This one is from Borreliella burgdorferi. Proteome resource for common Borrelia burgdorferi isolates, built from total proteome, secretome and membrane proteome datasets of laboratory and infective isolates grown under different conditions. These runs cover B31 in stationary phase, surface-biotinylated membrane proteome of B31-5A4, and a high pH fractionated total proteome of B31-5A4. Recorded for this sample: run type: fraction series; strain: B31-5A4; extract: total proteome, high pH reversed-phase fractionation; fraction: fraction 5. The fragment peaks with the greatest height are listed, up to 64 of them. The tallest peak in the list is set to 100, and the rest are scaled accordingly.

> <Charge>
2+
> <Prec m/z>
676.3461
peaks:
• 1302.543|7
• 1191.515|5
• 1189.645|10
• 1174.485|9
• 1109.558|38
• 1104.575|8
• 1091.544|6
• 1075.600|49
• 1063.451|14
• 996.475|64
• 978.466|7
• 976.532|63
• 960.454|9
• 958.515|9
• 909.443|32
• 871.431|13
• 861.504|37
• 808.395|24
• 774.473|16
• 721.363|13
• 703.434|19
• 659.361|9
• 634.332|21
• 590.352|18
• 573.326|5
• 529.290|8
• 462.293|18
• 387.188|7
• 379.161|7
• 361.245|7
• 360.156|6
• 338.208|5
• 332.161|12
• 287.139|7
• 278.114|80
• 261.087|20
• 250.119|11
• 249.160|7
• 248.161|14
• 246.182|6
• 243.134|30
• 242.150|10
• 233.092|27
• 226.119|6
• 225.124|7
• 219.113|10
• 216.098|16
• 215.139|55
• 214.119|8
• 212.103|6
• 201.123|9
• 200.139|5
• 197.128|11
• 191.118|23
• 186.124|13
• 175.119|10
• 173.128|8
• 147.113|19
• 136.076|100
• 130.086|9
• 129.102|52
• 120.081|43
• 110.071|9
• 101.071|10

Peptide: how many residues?
12 residues.

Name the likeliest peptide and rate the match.
EILSTSSSW[Oxidation]GLR
Estimated confidence: 99%

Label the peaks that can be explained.
175.119  y1 +R
634.332  y5
721.363  y6 +S
808.395  y7 +S
909.443  y8 +T
996.475  y9 +S
1109.558  y10 +L
243.134  b2 +EI
529.290  y4-18
978.466  y9-18
1091.544  y10-18
225.124  b2-18
338.208  b3-18
215.139  a2

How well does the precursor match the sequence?
Against the calculated m/z of 676.3462, the error is -0.2 ppm.

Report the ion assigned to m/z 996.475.
m/z 996.475 corresponds to y9, i.e. the last 9 residues (STSSSWGLR), charge 1+.

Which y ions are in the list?
y1, y5, y6, y7, y8, y9 and y10.